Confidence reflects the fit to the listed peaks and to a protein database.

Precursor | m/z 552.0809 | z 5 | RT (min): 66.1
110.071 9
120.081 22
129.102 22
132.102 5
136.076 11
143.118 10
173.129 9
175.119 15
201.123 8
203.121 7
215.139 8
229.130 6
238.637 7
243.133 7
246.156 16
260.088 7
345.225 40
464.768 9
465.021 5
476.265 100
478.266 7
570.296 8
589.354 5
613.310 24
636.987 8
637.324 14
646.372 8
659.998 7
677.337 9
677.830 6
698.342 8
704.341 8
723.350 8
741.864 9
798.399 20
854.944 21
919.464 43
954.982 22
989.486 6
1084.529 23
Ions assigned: 175.12 -> y1, 246.16 -> y2, 345.23 -> y3, 476.27 -> y4, 238.64 -> y4²⁺, 589.35 -> y5, 646.37 -> y6, 919.46 -> y9, 243.13 -> b2, 677.34 -> b11²⁺, 741.86 -> b12²⁺, 798.40 -> b13²⁺, 854.94 -> b14²⁺, 570.30 -> b14³⁺, 613.31 -> b15³⁺, 954.98 -> b16²⁺, 636.99 -> b16³⁺, 704.34 -> b18³⁺, 1084.53 -> b19²⁺, 723.35 -> b19³⁺, 229.13 -> y2-NH3, 989.49 -> b17-H2O²⁺, 215.14 -> a2, 260.09 -> internal SDG, 110.07 -> H immonium, 120.08 -> F immonium, 637.32 -> b16³⁺ iso1
Proposed sequence: IENHEGVRRFDEILEASDGIMVAR
Confidence: near certain, 99%
Mods: none; Monoisotopic mass: 2755.3712 Da; Share of listed intensity explained: 81%; Cleavages seen: 13 of 23; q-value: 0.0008; Source protein: Pyruvate kinase PKM (PKM, P14618); Protein positions: 271-294; Species: Homo sapiens; Residues whose order the peaks leave open: I1-E2, N3-D11, S17-D18

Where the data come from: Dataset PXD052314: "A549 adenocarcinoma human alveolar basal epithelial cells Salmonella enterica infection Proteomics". The study covers Escherichia coli and Homo sapiens. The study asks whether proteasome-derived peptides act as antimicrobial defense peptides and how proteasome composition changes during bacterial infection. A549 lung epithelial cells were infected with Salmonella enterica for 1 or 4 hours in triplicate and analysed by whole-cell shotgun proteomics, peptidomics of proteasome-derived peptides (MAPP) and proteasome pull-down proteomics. Keep in mind that nobody digested this sample with a protease before measuring it. Precursors were fragmented using HCD; instrument: Orbitrap Exploris 480.